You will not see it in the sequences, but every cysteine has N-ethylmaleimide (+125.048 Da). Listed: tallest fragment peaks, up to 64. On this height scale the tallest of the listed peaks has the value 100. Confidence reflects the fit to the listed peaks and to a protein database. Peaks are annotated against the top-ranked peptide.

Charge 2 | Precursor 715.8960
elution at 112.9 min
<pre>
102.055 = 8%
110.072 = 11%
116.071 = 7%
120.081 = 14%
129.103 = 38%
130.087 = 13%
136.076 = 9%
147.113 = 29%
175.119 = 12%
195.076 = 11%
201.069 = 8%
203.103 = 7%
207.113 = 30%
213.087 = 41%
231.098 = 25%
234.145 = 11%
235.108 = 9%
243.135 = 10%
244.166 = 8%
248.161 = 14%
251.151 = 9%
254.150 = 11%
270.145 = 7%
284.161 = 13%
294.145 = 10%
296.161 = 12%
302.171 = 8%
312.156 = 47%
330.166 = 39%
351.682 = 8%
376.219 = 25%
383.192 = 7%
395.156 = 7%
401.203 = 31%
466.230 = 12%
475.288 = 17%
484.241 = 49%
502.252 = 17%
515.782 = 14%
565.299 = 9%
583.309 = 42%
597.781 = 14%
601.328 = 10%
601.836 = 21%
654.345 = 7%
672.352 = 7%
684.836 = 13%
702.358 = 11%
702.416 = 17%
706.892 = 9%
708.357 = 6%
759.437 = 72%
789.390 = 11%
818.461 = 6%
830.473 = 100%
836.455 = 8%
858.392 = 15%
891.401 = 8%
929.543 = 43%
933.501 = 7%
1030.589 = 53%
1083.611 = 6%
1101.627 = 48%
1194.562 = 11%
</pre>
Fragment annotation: 830.473 y10, 759.437 y9, 1030.589 y12, 484.241 b5-H2O, 1101.627 y13, 312.156 b3-H2O, 929.543 y11, 583.309 b6-H2O, 213.087 b2-H2O, 330.166 b3, 129.103 y1-H2O, 401.203 b4, 147.113 y1, 376.219 y4, 231.098 b2, 475.288 y5, 502.252 b5, 702.416 y8, 248.161 y2, 130.087 y1-NH3, 706.892 parent-H2O^2+, 302.171 a3, 203.103 a2, 383.192 b4-H2O, 116.071 a1, 654.345 b7-H2O, 672.352 b7, 1083.611 y13-H2O
Call: (ac)-TSVATVAGGAVVGATK
Posterior probability: 0.85
Molecular formula: C61H107N17O22 | Theoretical neutral mass: 1429.7777 Da | Mass error: -0.1 ppm | Matched intensity: 67% | Bonds covered: 11 of 15 | Species: Drosophila melanogaster | Neutral mass: 1429.777 Da | Residues whose order the peaks leave open: T1-S2, G9-V11, G13-A14

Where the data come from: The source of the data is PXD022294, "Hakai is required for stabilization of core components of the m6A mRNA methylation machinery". The material is from Drosophila melanogaster. Recorded for this sample: strain: S2R+; material: cells; genotype: control knockdown (lacZ dsRNA). Protease used: trypsin. Instrument and fragmentation method: Q Exactive Plus, HCD.